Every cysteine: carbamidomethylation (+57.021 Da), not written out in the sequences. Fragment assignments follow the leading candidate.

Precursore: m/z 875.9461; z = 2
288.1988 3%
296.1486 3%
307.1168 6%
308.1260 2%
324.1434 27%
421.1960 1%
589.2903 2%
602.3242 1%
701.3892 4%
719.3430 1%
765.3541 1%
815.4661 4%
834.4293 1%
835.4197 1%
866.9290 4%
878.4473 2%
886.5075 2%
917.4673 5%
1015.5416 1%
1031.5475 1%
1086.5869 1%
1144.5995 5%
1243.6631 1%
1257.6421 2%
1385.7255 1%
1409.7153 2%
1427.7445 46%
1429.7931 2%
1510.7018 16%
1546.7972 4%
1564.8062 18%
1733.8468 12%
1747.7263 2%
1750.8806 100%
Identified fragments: 288.1988 [y2] | 296.1486 [a2] | 324.1434 [b2] | 421.1960 [b3] | 589.2903 [b5-H2O] | 602.3242 [y5] | 701.3892 [y6] | 834.4293 [b7] | 866.9290 [p-H2O++] | 917.4673 [y8] | 1144.5995 [y10] | 1243.6631 [y11] | 1409.7153 [y13-H2O] | 1427.7445 [y13] | 1546.7972 [y14-H2O] | 1564.8062 [y14] | 1750.8806 [p]
Assignment: WHPSVNISEVQADIR [0.99]
Mods: none; Elemental formula: C77H119N23O24; Monoisotopic mass: 1749.8798 Da; Error: -1.2 ppm; Bonds covered: 9 of 14; Measured neutral mass: 1749.878 Da; Residues whose order the peaks leave open: N6-I7, S8-E9, Q11-D13, I14-R15

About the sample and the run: The proteins were cleaved with trypsin. Spectrometer: timsTOF Pro.